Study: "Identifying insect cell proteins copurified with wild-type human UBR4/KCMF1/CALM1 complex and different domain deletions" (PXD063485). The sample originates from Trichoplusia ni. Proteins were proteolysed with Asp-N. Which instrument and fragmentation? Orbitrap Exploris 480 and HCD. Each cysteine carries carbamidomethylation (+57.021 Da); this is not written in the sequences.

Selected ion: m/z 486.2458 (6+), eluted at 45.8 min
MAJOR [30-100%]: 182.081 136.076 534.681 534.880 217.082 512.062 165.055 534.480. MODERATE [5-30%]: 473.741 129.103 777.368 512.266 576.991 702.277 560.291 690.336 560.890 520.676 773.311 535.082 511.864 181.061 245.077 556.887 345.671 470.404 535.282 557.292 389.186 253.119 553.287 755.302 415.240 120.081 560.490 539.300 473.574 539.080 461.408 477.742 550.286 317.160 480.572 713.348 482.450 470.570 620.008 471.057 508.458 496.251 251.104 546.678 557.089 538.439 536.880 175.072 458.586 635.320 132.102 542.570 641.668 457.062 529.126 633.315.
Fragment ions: {"496.251": "y4", "633.315": "y5 +H", "317.160": "y5++", "690.336": "y6 +G", "345.671": "y6++", "777.368": "y7 +S", "389.186": "y7++", "713.348": "y12++", "245.077": "b2 +DE", "560.291": "b9++", "539.300": "b13+++", "620.008": "b15+++ +EI", "473.741": "b8-NH3++", "217.082": "a2", "120.081": "imm. F", "136.076": "imm. Y"}
Suggested sequence: DELFSRKSRRPDKEIDYSGHRYSA
Match confidence: high, 90%
Lower-ranked matches: -
Mods: none; Elemental formula: C125H194N40O41; Intensity explained: 28%; Protein: YLP motif-containing protein 1 (LOC113495584, A0A7E5VPE4); Location: 642-665; Organism: Trichoplusia ni; Stretches of unproven order: D1-E2, L3-R9, R10-D12, E14-I15, D16-Y17, R21-A24